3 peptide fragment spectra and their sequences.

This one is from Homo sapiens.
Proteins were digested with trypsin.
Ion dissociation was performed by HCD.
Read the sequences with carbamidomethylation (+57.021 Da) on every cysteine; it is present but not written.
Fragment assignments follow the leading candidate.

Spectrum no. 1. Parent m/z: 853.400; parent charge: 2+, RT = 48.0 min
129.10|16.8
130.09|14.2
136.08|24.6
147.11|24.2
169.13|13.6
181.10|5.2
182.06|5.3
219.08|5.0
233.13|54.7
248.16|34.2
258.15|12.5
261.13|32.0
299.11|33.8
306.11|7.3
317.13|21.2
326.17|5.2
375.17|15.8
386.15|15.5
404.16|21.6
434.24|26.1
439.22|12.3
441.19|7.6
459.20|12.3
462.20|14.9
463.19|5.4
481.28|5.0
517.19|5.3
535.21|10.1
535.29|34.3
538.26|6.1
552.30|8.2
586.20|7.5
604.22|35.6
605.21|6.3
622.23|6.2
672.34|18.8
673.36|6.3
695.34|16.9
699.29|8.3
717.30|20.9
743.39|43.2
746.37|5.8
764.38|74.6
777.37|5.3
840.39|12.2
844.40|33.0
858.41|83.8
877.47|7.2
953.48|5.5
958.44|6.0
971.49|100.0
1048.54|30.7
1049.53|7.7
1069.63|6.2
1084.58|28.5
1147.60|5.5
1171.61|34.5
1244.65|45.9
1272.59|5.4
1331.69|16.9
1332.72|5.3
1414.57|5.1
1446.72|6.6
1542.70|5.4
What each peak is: 971.49 y8; 858.41 y7; 743.39 y6; 604.22 b5-H2O; 1171.61 y10; 535.29 y4; 248.16 y2; 299.11 b2-H2O; 844.40 parent-H2O++; 1084.58 y9; 434.24 y3; 136.08 immonium Y; 147.11 y1; 404.16 b3; 317.13 b2; 717.30 b6-H2O; 672.34 y5; 695.34 y12++; 129.10 y1-H2O; 386.15 b3-H2O; 130.09 y1-NH3; 306.11 internal SMS; 622.23 b5; 953.48 y8-H2O; 1272.59 b11; 517.19 b4-H2O; 219.08 internal SM
Ranked matches:
1) YH[+15.9949]SMSLLDAHTWTK (90%)

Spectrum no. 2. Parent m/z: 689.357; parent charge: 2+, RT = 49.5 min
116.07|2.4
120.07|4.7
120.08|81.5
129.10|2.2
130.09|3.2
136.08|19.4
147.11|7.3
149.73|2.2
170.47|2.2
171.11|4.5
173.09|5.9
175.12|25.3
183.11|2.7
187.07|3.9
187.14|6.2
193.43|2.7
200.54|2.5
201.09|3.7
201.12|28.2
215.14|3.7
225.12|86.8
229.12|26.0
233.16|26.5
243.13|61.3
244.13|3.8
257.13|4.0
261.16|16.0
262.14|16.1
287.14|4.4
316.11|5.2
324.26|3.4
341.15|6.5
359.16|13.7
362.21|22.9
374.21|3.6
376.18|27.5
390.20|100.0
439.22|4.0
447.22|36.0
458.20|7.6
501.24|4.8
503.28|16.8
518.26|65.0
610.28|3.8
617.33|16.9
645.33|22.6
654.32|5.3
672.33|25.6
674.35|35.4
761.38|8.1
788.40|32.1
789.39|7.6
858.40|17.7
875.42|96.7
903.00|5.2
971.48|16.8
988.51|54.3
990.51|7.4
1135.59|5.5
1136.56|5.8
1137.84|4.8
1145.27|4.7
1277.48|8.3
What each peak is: 390.20 b3; 875.42 y9; 225.12 b2-H2O; 120.08 immonium F; 518.26 y5; 243.13 b2; 988.51 y10; 447.22 y4; 674.35 y7; 788.40 y8; 201.12 internal LS; 376.18 y3; 233.16 internal LF-CO; 362.21 a3; 858.40 y9-NH3; 617.33 y6; 971.48 y10-NH3; 503.28 b4; 262.14 y2; 261.16 internal LF; 359.16 y3-NH3; 761.38 b7; 147.11 y1; 501.24 y5-NH3; 171.11 internal VA; 257.13 internal AAN; 215.14 a2; 130.09 y1-NH3; 183.11 internal LS-H2O; 129.10 y1-H2O
Ranked matches:
1) [+42.0106]-SLFLSNGVAANDK (99%)

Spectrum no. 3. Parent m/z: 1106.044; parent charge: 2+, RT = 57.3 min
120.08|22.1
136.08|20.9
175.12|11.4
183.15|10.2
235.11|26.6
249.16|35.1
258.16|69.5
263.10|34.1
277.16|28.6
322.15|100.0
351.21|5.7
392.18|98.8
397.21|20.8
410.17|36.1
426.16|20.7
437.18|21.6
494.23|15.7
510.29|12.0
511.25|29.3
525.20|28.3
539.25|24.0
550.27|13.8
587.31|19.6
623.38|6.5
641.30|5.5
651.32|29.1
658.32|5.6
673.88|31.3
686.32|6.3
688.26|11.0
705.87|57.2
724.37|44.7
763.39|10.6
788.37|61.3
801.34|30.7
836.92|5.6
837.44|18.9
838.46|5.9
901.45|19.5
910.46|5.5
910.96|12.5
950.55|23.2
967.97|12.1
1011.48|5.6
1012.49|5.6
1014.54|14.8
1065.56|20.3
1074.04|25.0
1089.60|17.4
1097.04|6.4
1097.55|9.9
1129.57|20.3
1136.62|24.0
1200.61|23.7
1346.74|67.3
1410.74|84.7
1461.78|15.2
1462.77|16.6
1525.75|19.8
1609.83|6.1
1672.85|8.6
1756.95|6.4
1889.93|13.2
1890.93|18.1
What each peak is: 322.15 y2; 392.18 b3; 1410.74 y12; 258.16 y2-CH4SO; 1346.74 y12-CH4SO; 788.37 y6; 705.87 y12++; 724.37 y6-CH4SO; 410.17 internal DFF; 249.16 a2; 263.10 internal DF; 673.88 y12-CH4SO++; 801.34 b6; 511.25 a4; 651.32 y5; 277.16 b2; 525.20 internal DFFD; 235.11 internal DF-CO; 1074.04 parent-CH4SO++; 539.25 b4; 1200.61 y10; 950.55 y8-CH4SO; 120.08 immonium F; 437.18 y3; 136.08 immonium Y; 397.21 internal DPIA; 426.16 internal YDF; 1129.57 y9; 587.31 y5-CH4SO; 901.45 y7; 1890.93 b16 isotope; 1461.78 y13-CH4SO; 1014.54 y8; 550.27 y4; 1889.93 b16; 967.97 y16++; 510.29 internal PIADL; 175.12 y1; 763.39 y13++; 1097.55 parent-H2O++ isotope; 1672.85 y14; 623.38 internal PIADLI; 1097.04 parent-H2O++; 686.32 b5; 658.32 a5; 1012.49 b8 isotope; 836.92 y14++; 1011.48 b8; 910.46 y15++
Ranked matches:
1) LYDFFDPIADLIHTIDM[+15.9949]R (99%)